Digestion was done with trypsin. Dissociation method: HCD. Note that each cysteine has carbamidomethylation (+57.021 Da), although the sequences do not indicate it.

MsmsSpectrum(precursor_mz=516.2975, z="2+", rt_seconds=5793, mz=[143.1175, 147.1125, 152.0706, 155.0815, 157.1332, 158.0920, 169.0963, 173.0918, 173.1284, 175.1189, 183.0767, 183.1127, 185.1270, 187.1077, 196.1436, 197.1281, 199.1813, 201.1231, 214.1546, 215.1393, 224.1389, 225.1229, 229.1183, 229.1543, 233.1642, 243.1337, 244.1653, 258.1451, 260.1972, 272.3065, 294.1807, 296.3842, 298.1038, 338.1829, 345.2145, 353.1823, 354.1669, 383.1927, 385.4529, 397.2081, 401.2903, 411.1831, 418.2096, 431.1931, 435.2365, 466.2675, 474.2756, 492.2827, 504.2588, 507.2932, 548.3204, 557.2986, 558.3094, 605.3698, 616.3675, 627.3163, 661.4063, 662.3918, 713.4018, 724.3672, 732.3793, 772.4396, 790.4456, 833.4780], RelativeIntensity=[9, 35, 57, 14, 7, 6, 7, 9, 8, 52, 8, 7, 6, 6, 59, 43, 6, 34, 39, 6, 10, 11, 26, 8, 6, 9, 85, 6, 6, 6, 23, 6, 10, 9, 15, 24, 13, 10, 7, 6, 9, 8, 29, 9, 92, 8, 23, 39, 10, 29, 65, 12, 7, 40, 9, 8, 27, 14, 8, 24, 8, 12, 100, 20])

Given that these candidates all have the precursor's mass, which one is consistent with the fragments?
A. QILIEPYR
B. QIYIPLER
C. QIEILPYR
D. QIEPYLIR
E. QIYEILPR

Answer: C
b and y ion matches: 4 for A, 2 for B, 6 for C, 4 for D and 2 for E.

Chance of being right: 0.99
Fragment ions: y_1+ (175.1189), y_2+ (338.1829), y_3+ (435.2365), y_4+ (548.3204), y_5+ (661.4063), y_6+ (790.4456), y_1-NH3+ (158.0920), y_3-NH3+ (418.2096), y_6-H2O+ (772.4396), b_2-H2O+ (224.1389), b_2-NH3+ (225.1229), b_3-H2O+ (353.1823), b_3-NH3+ (354.1669), b_4-H2O+ (466.2675), a_2+ (214.1546), precursor-H2O++ (507.2932)
Probable second peptide in the scan: EADLIFTPK/2 at m/z 517.28, with y_1+ (147.1125), y_2+ (244.1653), y_3+ (345.2145), y_4+ (492.2827), y_5+ (605.3698), y_7+ (833.4780)